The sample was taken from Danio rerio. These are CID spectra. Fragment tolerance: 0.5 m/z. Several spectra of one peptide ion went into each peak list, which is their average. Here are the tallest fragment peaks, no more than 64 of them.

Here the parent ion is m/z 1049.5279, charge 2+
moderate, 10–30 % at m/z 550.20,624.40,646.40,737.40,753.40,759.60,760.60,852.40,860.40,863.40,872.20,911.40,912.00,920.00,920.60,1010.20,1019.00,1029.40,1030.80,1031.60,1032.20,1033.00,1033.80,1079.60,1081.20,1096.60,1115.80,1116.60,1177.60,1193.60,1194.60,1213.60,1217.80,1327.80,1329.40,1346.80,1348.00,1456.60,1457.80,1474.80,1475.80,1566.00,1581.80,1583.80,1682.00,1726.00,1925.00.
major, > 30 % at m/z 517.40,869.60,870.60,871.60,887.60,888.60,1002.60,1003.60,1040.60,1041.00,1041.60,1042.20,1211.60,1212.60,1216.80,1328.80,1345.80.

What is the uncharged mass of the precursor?
From (m/z − 1.00728) × 2 we get 2097.041 Da.

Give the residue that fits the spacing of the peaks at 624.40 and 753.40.
Difference 129.00, in line with glutamate (E) (residue mass 129.04).

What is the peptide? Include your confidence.
MKNSYEETLDQLETLKR
Estimated confidence: 99%

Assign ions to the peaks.
| m/z | ion |
|---|---|
| 517.40 | y4 |
| 624.40 | b5 |
| 646.40 | y5 |
| 753.40 | b6 |
| 759.60 | y6 |
| 869.60 | y7-H2O |
| 887.60 | y7 |
| 888.60 | y7 isotope |
| 920.00 | y15^2 |
| 1002.60 | y8 |
| 1040.60 | precursor-H2O^2 |
| 1079.60 | b9-NH3 |
| 1096.60 | b9 |
| 1115.80 | y9 |
| 1193.60 | b10-H2O |
| 1211.60 | b10 |
| 1212.60 | b10 isotope |
| 1216.80 | y10 |
| 1217.80 | y10 isotope |
| 1327.80 | y11-H2O |
| 1328.80 | y11-NH3 |
| 1345.80 | y11 |
| 1346.80 | y11 isotope |
| 1474.80 | y12 |
| 1475.80 | y12 isotope |
| 1581.80 | b13 |

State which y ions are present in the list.
y4, y5, y6, y7, y8, y9, y10, y11, y12 and y15.

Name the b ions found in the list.
b5, b6, b9, b10 and b13.

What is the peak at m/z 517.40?
The ion at m/z 517.40 is y4, corresponding to the last 4 residues (TLKR), charge 1+.